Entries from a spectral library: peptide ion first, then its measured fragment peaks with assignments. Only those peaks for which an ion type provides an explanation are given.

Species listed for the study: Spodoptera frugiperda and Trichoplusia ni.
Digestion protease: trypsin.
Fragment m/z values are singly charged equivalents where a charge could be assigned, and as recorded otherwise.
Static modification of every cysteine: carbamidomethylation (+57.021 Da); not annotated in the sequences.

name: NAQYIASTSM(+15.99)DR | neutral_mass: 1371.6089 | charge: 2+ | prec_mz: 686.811
mz | I(rel) | label
---: | ---: | ---:
136.076 | 8.0 | Imm-Y
158.092 | 15.2 | a2
175.119 | 42.6 | y1
186.087 | 32.6 | b2
314.146 | 72.0 | b3
477.212 | 35.4 | b4
712.293 | 41.2 | y6
719.336 | 67.1 | y7-CH4SO
783.333 | 100.0 | y7
832.414 | 49.1 | y8-CH4SO
896.420 | 73.3 | y8
1059.493 | 53.7 | y9
1187.520 | 12.5 | y10
Reliability: 0.99

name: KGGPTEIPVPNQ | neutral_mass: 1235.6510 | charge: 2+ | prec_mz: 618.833
mz | I(rel) | label
---: | ---: | ---:
130.050 | 1.8 | y1-NH3
147.076 | 8.4 | y1
212.103 | 26.7 | internal PN
261.120 | 12.0 | y2
341.148 | 16.8 | y3-NH3
358.172 | 79.5 | y3
554.299 | 2.6 | y5
570.288 | 9.4 | b6
655.375 | 2.9 | a7
683.374 | 34.5 | b7
780.427 | 4.3 | b8
851.499 | 18.6 | a9
879.493 | 100.0 | b9
1090.595 | 3.5 | b11
Reliability: 0.99

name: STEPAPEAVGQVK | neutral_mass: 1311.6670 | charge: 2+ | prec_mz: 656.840
mz | I(rel) | label
---: | ---: | ---:
129.102 | 4.3 | y1-H2O
130.087 | 1.8 | y1-NH3
141.103 | 5.9 | internal PA-CO
147.113 | 5.0 | y1
161.093 | 3.4 | a2
169.098 | 7.3 | internal PA
171.077 | 17.1 | b2-H2O
189.087 | 4.9 | b2
199.108 | 1.6 | internal EP-CO
209.092 | 1.1 | internal EP-H2O
227.103 | 4.2 | internal EP
246.180 | 1.9 | y2
298.141 | 4.6 | internal EPA
300.119 | 12.6 | b3-H2O
318.129 | 1.6 | b3
397.209 | 1.6 | internal PEAV
415.183 | 1.4 | b4
431.261 | 9.3 | y4
466.231 | 1.8 | internal PAPEA
486.220 | 1.2 | b5
530.329 | 6.1 | y5
565.300 | 2.1 | internal PAPEAV
582.292 | 2.1 | internal PEAVGQ
601.367 | 10.7 | y6
730.413 | 5.0 | y7
809.451 | 1.6 | y8-H2O
827.464 | 100.0 | y8
898.501 | 12.7 | y9
995.553 | 63.2 | y10
1106.580 | 1.9 | y11-H2O
1107.578 | 4.7 | y11-NH3
1124.600 | 1.9 | y11
Reliability: 0.99

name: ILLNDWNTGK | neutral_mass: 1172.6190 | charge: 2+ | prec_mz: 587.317
mz | I(rel) | label
---: | ---: | ---:
147.112 | 10.1 | y1
199.180 | 100.0 | a2
216.098 | 10.7 | internal NT
227.175 | 60.9 | b2
419.225 | 11.3 | y4
605.310 | 10.5 | y5
720.333 | 14.2 | y6
834.378 | 83.2 | y7
930.434 | 11.1 | y8-NH3
947.461 | 97.2 | y8
1060.556 | 12.7 | y9
Reliability: 0.99

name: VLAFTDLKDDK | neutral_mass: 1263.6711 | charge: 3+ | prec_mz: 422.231
mz | I(rel) | label
---: | ---: | ---:
120.081 | 70.6 | Imm-F
129.102 | 34.1 | y1-H2O
130.086 | 8.8 | y1-NH3
147.113 | 27.0 | y1
185.165 | 54.3 | a2
213.160 | 21.7 | b2
262.140 | 33.1 | y2
377.167 | 15.5 | y3
491.247 | 8.0 | y8++
505.262 | 21.7 | y4
526.765 | 9.9 | y9++
618.346 | 24.1 | y5
733.372 | 32.8 | y6
834.419 | 100.0 | y7
981.491 | 24.4 | y8
Reliability: 0.99